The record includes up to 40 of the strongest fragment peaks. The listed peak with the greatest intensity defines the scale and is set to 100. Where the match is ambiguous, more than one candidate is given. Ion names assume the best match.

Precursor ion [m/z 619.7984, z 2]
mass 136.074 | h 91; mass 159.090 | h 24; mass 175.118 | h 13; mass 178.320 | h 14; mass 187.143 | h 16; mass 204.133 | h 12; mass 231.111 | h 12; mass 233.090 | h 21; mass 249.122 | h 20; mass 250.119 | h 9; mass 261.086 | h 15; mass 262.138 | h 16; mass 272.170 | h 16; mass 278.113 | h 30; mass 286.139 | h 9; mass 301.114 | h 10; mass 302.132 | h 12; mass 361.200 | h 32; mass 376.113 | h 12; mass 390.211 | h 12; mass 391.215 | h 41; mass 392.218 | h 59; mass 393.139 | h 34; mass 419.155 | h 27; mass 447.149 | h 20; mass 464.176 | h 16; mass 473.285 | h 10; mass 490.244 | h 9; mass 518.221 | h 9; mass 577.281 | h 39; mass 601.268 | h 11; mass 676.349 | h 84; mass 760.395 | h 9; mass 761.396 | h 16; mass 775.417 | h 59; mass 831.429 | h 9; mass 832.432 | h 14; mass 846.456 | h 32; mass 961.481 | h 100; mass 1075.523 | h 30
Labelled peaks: 136.074 -> Imm-Y, 250.119 -> a2, 261.086 -> b2-NH3, 262.138 -> y2, 278.113 -> b2, 286.139 -> int(DAV), 301.114 -> int(NDA), 376.113 -> b3-NH3, 393.139 -> b3, 447.149 -> b4-NH3, 464.176 -> b4, 490.244 -> y4, 577.281 -> y5, 676.349 -> y6, 775.417 -> y7, 846.456 -> y8, 961.481 -> y9, 1075.523 -> y10
Possible identities:
1) YNDAVVSEVDK (99%)
Modified residues: none | Chemical formula: C53H83N13O21 | Mass error: -0.3 ppm | Explained intensity: 60% | Backbone bonds with an ion: 8 of 10 | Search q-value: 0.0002 | Observed mass: 1237.582 Da | Order not shown by the fragments: E8-V9, D10-K11

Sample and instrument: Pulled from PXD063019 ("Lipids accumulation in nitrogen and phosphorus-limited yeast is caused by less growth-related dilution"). Organisms in this study: Yarrowia lipolytica and Rhodotorula toruloides. Conditions of this sample: strain: IFO0880; material: cells; method: label-free data-dependent acquisition, Orbitrap Fusion Lumos. The proteins were cleaved with trypsin. The data were collected using HCD fragmentation.